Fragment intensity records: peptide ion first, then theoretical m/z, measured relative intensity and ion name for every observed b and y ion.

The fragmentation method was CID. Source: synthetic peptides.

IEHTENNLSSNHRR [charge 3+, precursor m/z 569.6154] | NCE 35
(732.8561, 100) (y12²⁺);(664.3267, 76) (y11²⁺);(724.3260, 18) (b6);(549.2816, 16) (y9²⁺);(613.8029, 16) (y10²⁺)
(519.7462, 13) (b9²⁺);(797.3774, 13) (y13²⁺);(380.1928, 11) (b3);(243.1339, 5) (b2);(362.6667, 5) (b6²⁺)
(481.2405, 5) (b4);(492.2601, 5) (y8²⁺);(669.3539, 5) (y5);(766.8636, 5) (b13²⁺)

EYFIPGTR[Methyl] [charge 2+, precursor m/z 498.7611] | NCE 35
(444.2565, 100) (y4);(553.2657, 9) (b4);(704.4090, 8) (y6);(557.3406, 5) (y5);(440.1816, 4) (b3)
(293.1132, 3) (b2);(347.2037, 1) (y3);(352.7081, 1) (y6²⁺)

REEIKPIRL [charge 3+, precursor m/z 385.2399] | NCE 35
(498.3398, 100) (y4);(415.1936, 65) (b3);(528.2776, 49) (b4);(249.6736, 36) (y4²⁺);(370.2631, 34) (y6²⁺)
(499.3057, 28) (y8²⁺);(656.3726, 12) (b5);(313.7210, 10) (y5²⁺);(401.2871, 7) (y3);(286.1510, 5) (b2)
(288.2030, 2) (y2);(626.4348, 2) (y5);(328.6899, 1) (b5²⁺);(434.7844, 1) (y7²⁺)

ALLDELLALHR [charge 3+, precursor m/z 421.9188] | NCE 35
(540.3140, 100) (y9²⁺);(483.7720, 15) (y8²⁺);(156.5926, 10) (y2²⁺);(185.1284, 10) (b2);(596.8561, 5) (y10²⁺)
(413.2395, 3) (b4);(298.2125, 1) (b3);(496.2990, 1) (y4)

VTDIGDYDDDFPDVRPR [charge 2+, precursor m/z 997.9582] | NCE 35
(886.4894, 100) (y7);(527.3412, 98) (y4);(840.3867, 98) (y14²⁺);(697.8204, 55) (y11²⁺);(1468.5751, 37) (b13)
(1109.4269, 32) (b10);(1116.5432, 18) (y9);(1256.4954, 16) (b11);(879.3730, 13) (b8);(739.4210, 12) (y6)
(558.7753, 9) (y9²⁺);(764.3461, 8) (b7);(501.2618, 7) (y8²⁺);(601.2828, 7) (b6);(897.9001, 7) (y15²⁺)
(1394.6335, 7) (y11);(783.8446, 5) (y13²⁺);(910.9023, 4) (b16²⁺);(948.4240, 4) (y16²⁺);(1723.7446, 4) (b15)
(428.2728, 3) (y3);(429.2344, 3) (b4);(486.2558, 3) (b5);(642.3682, 3) (y5);(755.3339, 3) (y12²⁺)
(1001.5163, 3) (y8);(1231.5702, 3) (y10);(1567.6434, 3) (b14);(316.1503, 2) (b3);(616.2888, 2) (y10²⁺)
(862.3759, 2) (b15²⁺)

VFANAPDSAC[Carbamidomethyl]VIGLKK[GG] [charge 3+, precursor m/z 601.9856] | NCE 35
(779.4063, 100) (y14²⁺);(743.8878, 22) (y13²⁺);(559.3562, 17) (y4);(852.9406, 15) (y15²⁺);(672.4403, 12) (y5)
(247.1441, 11) (b2);(503.2613, 8) (b5);(686.8663, 8) (y12²⁺);(771.5087, 6) (y6);(389.2507, 4) (y2)
(502.3347, 4) (y3);(772.4005, 4) (b15²⁺);(1132.5092, 4) (b11);(318.1812, 3) (b3);(336.7238, 3) (y5²⁺)
(545.3079, 3) (y9²⁺);(715.3409, 3) (b7);(261.1557, 2) (y1);(432.2242, 2) (b4);(466.2733, 2) (y7²⁺)
(931.5394, 2) (y7);(1033.4408, 2) (b10);(501.7919, 1) (y8²⁺);(802.3730, 1) (b8);(873.4101, 1) (b9)